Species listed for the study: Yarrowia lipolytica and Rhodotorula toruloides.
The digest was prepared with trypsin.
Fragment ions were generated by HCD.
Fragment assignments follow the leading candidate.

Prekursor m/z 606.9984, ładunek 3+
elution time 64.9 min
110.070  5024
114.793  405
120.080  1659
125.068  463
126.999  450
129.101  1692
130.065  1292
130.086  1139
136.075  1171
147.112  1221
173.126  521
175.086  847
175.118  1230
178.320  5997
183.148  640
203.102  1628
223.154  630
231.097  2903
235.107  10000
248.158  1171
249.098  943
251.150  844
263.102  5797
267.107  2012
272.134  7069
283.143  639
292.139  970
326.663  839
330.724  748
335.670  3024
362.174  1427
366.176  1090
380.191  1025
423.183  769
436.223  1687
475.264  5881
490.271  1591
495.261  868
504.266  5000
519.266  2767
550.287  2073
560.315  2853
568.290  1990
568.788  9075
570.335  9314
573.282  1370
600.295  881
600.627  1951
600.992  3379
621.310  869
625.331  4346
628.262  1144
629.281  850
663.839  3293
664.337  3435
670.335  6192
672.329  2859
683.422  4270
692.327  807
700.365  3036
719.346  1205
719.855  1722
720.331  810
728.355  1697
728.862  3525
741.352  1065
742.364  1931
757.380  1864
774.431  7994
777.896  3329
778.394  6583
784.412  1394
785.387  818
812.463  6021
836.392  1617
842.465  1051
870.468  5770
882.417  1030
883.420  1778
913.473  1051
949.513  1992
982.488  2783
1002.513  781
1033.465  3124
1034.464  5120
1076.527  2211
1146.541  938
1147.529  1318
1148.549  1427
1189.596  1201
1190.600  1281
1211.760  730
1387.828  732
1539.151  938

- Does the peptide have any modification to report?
  Yes, the peptide bears deamidation on N2.

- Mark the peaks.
  175.118 = y1 +R; 570.335 = y5; 683.422 = y6 +L; 812.463 = y7 +E; 949.513 = y8 +H; 475.264 = y8^2+; 560.315 = y10^2+ +GL; 774.431 = y14^2+; 272.134 = b2 +RN[+0.9840]; 700.365 = b6; 757.380 = b7 +G; 870.468 = b8 +L; 504.266 = b9^2+ +H; 568.788 = b10^2+ +E; 625.331 = b11^2+ +L; 495.261 = b9-H2O^2+; 600.992 = precursor-H2O^3+; 380.191 = int. LHE; 110.070 = imm. H

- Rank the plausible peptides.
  {"RN[+0.9840]SIIDGLHELPGQIR": "99%"}

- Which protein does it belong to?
  glutamine--fructose-6-phosphate transaminase (isomerizing) (AAT19DRAFT_12099, A0A2T0AF90, Rhodotorula toruloides), residues 541 to 556; it is shared, with other genes numbering 2.

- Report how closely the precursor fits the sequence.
  Error in ppm: -0.8 (calculated m/z 606.9989).

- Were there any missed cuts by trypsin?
  Missed after R1; count 1.

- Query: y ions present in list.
  y1, y5, y6, y7, y8, y10 and y14.